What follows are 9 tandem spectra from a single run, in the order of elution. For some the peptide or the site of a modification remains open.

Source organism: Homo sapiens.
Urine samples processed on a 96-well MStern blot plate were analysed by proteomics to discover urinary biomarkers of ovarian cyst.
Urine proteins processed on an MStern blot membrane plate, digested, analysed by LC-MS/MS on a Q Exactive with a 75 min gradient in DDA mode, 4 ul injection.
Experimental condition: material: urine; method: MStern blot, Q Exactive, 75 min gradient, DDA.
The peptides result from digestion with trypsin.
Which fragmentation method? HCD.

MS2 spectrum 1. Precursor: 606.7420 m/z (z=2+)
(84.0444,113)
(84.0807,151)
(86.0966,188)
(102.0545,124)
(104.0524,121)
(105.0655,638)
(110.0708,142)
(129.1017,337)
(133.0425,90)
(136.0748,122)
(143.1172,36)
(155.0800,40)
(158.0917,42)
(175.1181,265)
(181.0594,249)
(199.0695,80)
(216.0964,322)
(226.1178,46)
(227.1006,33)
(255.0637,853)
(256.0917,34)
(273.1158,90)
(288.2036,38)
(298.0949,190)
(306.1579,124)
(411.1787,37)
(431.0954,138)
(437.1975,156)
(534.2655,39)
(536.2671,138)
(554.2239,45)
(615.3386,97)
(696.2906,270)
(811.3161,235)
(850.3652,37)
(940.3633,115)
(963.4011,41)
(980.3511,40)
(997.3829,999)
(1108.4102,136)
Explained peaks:
175.1181  y1 +R
306.1579  y2 +M
437.1975  y3 +M
536.2671  y4 +V
696.2906  y5 +C[+57.0215]
811.3161  y6 +D
940.3633  y7 +E
997.3829  y8 +G
216.0964  b2 +SQ
273.1158  b3 +G
158.0917  y1-NH3
980.3511  y8-NH3
1108.4102  y9-NH3
554.2239  y9-H2O^2
199.0695  b2-NH3
256.0917  b3-NH3
84.0444  immonium E-H2O
102.0545  immonium E
104.0524  immonium M
133.0425  immonium C(cam)
Peptide call: SQGEDC[+57.0215]VMMR (confidence 99%)
Elemental formula: C45H77N15O18S3 | Error: -3.2 ppm | Order taken from the database: S1-Q2

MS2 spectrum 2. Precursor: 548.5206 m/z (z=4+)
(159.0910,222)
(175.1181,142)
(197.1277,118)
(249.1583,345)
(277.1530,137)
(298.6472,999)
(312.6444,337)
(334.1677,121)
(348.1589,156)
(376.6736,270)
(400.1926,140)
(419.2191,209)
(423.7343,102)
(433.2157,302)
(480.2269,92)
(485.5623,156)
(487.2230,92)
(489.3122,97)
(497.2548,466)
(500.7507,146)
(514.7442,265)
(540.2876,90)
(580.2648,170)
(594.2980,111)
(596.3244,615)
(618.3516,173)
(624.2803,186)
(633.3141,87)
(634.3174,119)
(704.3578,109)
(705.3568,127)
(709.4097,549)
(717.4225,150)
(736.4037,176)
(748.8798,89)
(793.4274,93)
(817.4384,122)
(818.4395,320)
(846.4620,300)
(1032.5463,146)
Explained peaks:
175.1181  y1 +R
497.2548  y4 +GHQ
596.3244  y5 +V
709.4097  y6 +L
846.4620  y7 +H
423.7343  y7^2
1032.5463  y8 +W
748.8798  y12^2
400.1926  b4
487.2230  b5 +S
624.2803  b6 +H
312.6444  b6^2
348.1589  b7^2 +A
376.6736  b8^2 +G
433.2157  b9^2 +L
514.7442  b10^2 +Y
580.2648  b11^2 +M
480.2269  y4-NH3
249.1583  int(LY-CO)
277.1530  int(LY)
159.0910  immonium W
Peptide call: GARDSHAGLYMWHLVGHQR (confidence 90%)
Elemental formula: C96H143N33O25S | Error: -5.5 ppm | Order taken from the database: G1-D4, G16-Q18

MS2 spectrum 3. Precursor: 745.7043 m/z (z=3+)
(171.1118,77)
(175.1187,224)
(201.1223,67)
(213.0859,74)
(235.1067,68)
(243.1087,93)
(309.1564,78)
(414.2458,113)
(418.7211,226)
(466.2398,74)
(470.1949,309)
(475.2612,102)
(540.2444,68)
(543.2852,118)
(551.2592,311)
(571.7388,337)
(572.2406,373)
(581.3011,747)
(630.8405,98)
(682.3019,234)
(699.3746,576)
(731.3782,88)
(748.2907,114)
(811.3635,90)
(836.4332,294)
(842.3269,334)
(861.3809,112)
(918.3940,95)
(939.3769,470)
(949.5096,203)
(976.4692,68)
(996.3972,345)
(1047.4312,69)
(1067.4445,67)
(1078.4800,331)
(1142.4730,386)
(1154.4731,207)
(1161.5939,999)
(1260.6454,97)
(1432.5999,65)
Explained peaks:
175.1187  y1 +R
414.2458  y4 +APA
543.2852  y5 +E
699.3746  y7 +GV
836.4332  y8 +H
418.7211  y8^2
949.5096  y9 +I
475.2612  y9^2
1161.5939  y11 +PD
581.3011  y11^2
630.8405  y12^2 +V
731.3782  y14^2 +NS
171.1118  b2 +LG
201.1223  int(SL)
213.0859  int(PD)
243.1087  int(NQ)
Peptide call: LGC[+57.0215]SLNQNSVPDIHGVEAPAR isolated at M+1 (confidence 90%)
Elemental formula: C93H152N30O32S | Order taken from the database: L1-G2, C3-Q7, N8-S9, P11-D12, G15-V16, A18-A20

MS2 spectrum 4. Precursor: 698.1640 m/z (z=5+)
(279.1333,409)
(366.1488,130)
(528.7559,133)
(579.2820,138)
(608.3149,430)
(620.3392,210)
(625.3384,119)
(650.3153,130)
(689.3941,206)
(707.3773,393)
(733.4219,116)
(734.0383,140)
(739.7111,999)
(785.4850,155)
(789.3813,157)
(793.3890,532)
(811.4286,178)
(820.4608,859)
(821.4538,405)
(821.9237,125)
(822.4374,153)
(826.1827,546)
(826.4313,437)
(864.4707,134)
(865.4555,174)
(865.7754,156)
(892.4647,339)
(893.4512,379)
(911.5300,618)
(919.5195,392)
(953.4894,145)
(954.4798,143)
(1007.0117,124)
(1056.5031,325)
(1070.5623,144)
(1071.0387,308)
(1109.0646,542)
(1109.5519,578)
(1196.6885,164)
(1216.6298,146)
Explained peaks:
620.3392  y5
733.4219  y6 +L
820.4608  y7 +S
919.5195  y8 +V
1109.0646  y19^2
739.7111  y19^3
793.3890  b7
892.4647  b8 +V
608.3149  int(PREPQ)
707.3773  int(PREPQV)
Peptide call: GQPREPQVYTLPPSREEMTKNQVSLTC[+57.0215]LVK isolated at M+1 (confidence 70%) / GQ[+0.9840]PREPQVYTLPPSREEMTKNQVSLTC[+57.0215]LVK (confidence 10%) / GQPREPQ[+0.9840]VYTLPPSREEMTKNQVSLTC[+57.0215]LVK (confidence 10%)

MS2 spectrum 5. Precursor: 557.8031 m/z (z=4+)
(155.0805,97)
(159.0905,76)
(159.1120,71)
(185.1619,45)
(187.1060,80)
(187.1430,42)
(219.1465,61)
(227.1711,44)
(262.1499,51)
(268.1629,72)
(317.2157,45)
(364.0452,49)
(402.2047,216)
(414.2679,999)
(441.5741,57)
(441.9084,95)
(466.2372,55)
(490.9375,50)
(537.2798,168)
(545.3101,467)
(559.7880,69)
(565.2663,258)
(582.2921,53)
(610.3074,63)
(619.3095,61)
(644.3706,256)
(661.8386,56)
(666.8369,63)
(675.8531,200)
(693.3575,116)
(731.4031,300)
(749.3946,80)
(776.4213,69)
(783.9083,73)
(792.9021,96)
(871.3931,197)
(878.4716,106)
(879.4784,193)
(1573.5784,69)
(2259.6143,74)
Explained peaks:
317.2157  y3 +GLK
159.1120  y3^2
414.2679  y4 +P
545.3101  y5 +M
644.3706  y6 +V
731.4031  y7 +S
878.4716  y8 +F
402.2047  b4
565.2663  b5 +Y
693.3575  b6 +K
619.3095  b10^2
675.8531  b11^2 +L
749.3946  b12^2 +F
792.9021  b13^2 +S
559.7880  b9-H2O^2
610.3074  b10-H2O^2
666.8369  b11-H2O^2
783.9083  b13-H2O^2
155.0805  int(PG)
187.1060  int(SV)
268.1629  int(PGL)
159.0905  immonium W
Peptide call: RSSAYKWKETLFSVMPGLK (confidence 99%)
Elemental formula: C103H162N26O27S | Error: +0.4 ppm | Order taken from the database: R1-A4, W7-T10, G17-K19

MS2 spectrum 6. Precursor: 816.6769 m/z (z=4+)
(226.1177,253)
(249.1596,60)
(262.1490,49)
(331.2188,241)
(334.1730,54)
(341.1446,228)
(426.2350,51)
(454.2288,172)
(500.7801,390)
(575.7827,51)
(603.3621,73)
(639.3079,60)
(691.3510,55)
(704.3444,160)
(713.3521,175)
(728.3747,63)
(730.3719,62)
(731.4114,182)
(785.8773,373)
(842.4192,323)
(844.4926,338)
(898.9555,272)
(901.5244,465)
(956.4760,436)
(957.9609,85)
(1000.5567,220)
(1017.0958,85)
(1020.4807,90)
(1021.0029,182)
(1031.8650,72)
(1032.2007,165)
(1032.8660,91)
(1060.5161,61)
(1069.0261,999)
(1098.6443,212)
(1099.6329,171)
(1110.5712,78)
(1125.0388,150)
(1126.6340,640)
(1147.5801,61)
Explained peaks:
331.2188  y2 +RR
1000.5567  y9
500.7801  y9^2
704.3444  y12^2 +YED
785.8773  y13^2 +Y
842.4192  y14^2 +I
898.9555  y15^2 +I
956.4760  y16^2 +D
1069.0261  y18^2 +PQ
334.1730  b3 +GIY
603.3621  b5 +LR
731.4114  b6 +Q
844.4926  b7 +L
901.5244  b8 +G
1126.6340  b10 +PQ
728.3747  y6-NH3
1060.5161  y18-NH3^2
1098.6443  a10
226.1177  int(PQ)
341.1446  int(PQD)
454.2288  int(PQDI)
730.3719  int(PQDIIY)
Peptide call: GIYLRQLGPQPQDIIYYEDGVVPTTDRR isolated at M+1 (confidence 90%)
Elemental formula: C146H228N40O45 | Order taken from the database: G1-Y3, L4-R5, P9-Q10, P11-Q12, Y17-D19, G20-D26

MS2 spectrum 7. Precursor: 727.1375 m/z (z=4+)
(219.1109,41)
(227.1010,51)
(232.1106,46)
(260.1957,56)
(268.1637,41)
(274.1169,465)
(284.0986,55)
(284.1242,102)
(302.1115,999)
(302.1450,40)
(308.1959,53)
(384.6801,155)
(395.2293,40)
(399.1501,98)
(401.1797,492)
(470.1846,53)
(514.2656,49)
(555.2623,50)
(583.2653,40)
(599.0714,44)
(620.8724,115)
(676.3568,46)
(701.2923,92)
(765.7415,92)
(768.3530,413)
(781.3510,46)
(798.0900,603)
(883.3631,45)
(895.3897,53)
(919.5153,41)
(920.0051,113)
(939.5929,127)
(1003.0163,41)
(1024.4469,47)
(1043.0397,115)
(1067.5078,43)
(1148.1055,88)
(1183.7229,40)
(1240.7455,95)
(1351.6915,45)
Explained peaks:
260.1957  y2 +IK
939.5929  y8
1183.7229  y10 +PF
1240.7455  y11 +G
620.8724  y11^2
919.5153  y16^2
1043.0397  y18^2 +SC[+57.0215]
1148.1055  y20^2 +PI
765.7415  y20^3
798.0900  y21^3 +P
302.1115  b2 +DW
401.1797  b3 +V
514.2656  b4 +I
284.0986  b2-H2O
274.1169  a2
227.1010  int(PE)
308.1959  int(IPP)
395.2293  int(PPIS)
470.1846  int(PENE)
Peptide call: DWVIPPISC[+57.0215]PENEKGPFPKNLVQIK (confidence 90%)
Elemental formula: C134H209N33O37S | Error: +0.0 ppm | Order taken from the database: D1-W2, P6-I7, S8-C9, P10-K14, P16-F17, P18-Q23, I24-K25

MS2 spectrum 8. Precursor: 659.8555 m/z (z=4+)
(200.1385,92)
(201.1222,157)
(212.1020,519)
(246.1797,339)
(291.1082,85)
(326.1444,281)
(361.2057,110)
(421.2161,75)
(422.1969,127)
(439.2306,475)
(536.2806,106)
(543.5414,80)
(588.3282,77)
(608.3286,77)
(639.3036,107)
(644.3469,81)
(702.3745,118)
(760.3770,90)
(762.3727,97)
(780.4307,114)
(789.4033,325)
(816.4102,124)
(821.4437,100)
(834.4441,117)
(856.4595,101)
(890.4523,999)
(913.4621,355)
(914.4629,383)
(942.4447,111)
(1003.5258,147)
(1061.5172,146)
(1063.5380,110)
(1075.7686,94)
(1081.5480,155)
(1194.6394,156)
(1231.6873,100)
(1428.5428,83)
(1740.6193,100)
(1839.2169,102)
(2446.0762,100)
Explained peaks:
246.1797  y2 +VK
361.2057  y3 +D
588.3282  y5 +NI
702.3745  y6 +N
789.4033  y7 +S
890.4523  y8 +T
1003.5258  y9 +L
212.1020  b2 +NP
326.1444  b3 +N
439.2306  b4 +L
536.2806  b5 +P
762.3727  b7 +PE
760.3770  b14^2
1081.5480  b20^2
421.2161  b4-H2O
422.1969  b4-NH3
201.1222  int(TV)
Peptide call: NPNLPPETVDSLKNILTSNNIDVK isolated at M+1 (confidence 90%)
Elemental formula: C114H191N31O40 | Order taken from the database: N1-P2, P6-E7, T8-N14, V23-K24

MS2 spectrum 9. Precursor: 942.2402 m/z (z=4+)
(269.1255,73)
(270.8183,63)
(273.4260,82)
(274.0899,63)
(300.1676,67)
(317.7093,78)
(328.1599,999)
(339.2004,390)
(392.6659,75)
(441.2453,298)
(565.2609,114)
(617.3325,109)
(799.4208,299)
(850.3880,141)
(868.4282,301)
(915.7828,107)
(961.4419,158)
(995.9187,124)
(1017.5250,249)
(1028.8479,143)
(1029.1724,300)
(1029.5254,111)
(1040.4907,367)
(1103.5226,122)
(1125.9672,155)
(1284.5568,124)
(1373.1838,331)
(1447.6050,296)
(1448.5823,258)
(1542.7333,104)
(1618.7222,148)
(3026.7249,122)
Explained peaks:
617.3325  y6
868.4282  y9 +GGH
1040.4907  y11 +GD
1284.5568  y13 +ED
1447.6050  y14 +Y
1373.1838  y26^2
915.7828  y26^3
328.1599  b3 +NNV
441.2453  b4 +I
300.1676  a3
339.2004  int(LQP)
Peptide call: NNVILQPLQPDTPYKITVIAVYEDGDGGHLTGNGR isolated at M+1 (confidence 60%)